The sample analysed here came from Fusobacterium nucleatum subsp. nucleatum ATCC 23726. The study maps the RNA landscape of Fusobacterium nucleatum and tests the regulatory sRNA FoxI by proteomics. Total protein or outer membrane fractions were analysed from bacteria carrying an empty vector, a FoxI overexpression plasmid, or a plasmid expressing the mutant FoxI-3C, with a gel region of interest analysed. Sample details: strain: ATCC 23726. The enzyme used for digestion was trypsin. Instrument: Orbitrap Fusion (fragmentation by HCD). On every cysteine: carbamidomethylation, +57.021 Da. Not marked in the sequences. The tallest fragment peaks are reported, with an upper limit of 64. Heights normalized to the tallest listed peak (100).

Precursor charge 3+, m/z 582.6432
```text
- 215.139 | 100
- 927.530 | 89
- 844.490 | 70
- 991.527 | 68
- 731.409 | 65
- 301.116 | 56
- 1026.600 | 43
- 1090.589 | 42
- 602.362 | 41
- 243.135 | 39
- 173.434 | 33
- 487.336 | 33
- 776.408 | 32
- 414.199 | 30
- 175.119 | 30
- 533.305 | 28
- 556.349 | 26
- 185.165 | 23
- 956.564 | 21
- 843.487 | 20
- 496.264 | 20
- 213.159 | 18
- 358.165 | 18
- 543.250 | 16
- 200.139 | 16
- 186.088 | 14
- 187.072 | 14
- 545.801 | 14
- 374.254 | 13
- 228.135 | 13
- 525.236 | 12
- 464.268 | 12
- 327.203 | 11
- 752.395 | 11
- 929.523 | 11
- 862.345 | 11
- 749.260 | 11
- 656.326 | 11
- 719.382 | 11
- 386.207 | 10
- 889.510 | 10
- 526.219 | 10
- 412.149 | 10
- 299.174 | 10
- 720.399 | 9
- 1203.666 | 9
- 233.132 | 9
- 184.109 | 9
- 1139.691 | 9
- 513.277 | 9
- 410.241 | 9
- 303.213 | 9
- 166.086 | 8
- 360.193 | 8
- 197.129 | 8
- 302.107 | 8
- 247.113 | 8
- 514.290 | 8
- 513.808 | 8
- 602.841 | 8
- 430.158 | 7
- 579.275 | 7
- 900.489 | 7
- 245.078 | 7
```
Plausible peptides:
  LEDANLVM[Oxidation]IEDLAKR - very high
Elemental formula: C74H128N20O26S; Monoisotopic mass: 1744.9029 Da; Mass error: +2.8 ppm; Organism: Fusobacterium nucleatum; Precursor neutral mass: 1744.908 Da
Peak identities:
y1	175.12
internal-LV-CO	185.17
internal-AN	186.09
internal-DA	187.07
internal-AK	200.14
internal-LV	213.16
a2	215.14
internal-NL	228.14
b2	243.14
internal-ED	245.08
internal-VM[Oxidation]	247.11
internal-ANL	299.17
internal-DAN	301.12
y2	303.21
internal-NLV	327.20
b3	358.17
internal-LVM[Oxidation]	360.19
y3	374.25
internal-DANL	414.20
internal-EDAN	430.16
y8-CH4SO^2+	464.27
y4	487.34
y8^2+	496.26
b5-H2O	525.24
b5-NH3	526.22
b5	543.25
y9^2+	545.80
y5	602.36
b6	656.33
y13-CH4SO^2+	720.40
y6	731.41
y13^2+	752.40
y7	844.49
y8-CH4SO	927.53
y8	991.53
y9-CH4SO	1026.60
y9	1090.59
y10	1203.67